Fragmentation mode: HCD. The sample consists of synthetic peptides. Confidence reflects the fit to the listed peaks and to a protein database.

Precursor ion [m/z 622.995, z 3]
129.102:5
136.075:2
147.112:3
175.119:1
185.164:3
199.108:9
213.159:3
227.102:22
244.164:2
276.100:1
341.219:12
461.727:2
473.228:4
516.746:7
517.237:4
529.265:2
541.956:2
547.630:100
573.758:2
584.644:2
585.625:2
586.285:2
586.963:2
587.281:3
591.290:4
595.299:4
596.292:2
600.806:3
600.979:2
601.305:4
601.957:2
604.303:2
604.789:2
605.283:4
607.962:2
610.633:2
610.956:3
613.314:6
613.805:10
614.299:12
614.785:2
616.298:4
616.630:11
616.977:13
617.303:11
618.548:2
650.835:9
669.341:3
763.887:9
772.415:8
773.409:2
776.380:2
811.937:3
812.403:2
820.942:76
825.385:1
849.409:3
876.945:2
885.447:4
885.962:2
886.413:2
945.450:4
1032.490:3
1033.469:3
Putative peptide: PEPPETGVSRLHPEPPK
Confidence: 90%
Formula: C83H131N23O26; Calculated monoisotopic mass: 1865.9636 Da; Matched intensity: 60%; Cleavages seen: 6 of 16; Precursor neutral mass: 1865.963 Da; Residues the ladder does not order: P1-E2, P4-H12, P13-E14
Peaks accounted for:
y15+++	547.630
y15++	820.942
b2	227.102
y3	341.219
b14++	763.887
a2	199.108
b12++	650.835
y14++	772.415
y1-H2O	129.102
y1	147.112
y15-H2O++	811.937
b15++	812.403
y2	244.164
y16-NH3++	876.945